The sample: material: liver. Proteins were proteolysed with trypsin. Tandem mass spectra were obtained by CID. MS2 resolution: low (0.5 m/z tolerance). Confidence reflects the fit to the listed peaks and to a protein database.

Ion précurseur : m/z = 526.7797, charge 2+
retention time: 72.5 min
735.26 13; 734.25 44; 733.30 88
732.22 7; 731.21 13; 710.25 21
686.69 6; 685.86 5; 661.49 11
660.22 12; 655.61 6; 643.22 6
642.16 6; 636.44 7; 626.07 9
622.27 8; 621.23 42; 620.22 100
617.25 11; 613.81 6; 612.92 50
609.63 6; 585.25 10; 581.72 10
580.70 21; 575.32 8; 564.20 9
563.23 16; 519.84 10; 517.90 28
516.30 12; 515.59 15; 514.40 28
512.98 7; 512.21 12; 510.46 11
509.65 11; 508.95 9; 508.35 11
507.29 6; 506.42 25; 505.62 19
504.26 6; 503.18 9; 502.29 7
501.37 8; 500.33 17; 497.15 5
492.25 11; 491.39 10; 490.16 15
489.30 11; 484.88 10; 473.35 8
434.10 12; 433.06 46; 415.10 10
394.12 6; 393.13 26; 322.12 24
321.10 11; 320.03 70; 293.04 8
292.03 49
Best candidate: (+57.02)-DFLGGLAFR - 0.60; alternatively D(+57.02)FLGGLAFR - 0.10
Fragment assignments, assuming the first: y2 322.12, y3 393.13, y5 563.23, y6 620.22, y7 733.30, b2 320.03, b3 433.06, b4 490.16, b6 660.22, b7 731.21, b3-H2O 415.10, b6-H2O 642.16, a2 292.03, precursor-H2O 2+ 517.90, y3 M+1 394.12, b3 M+1 434.10, y6 M+1 621.23, b7 M+1 732.22, y7 M+1 734.25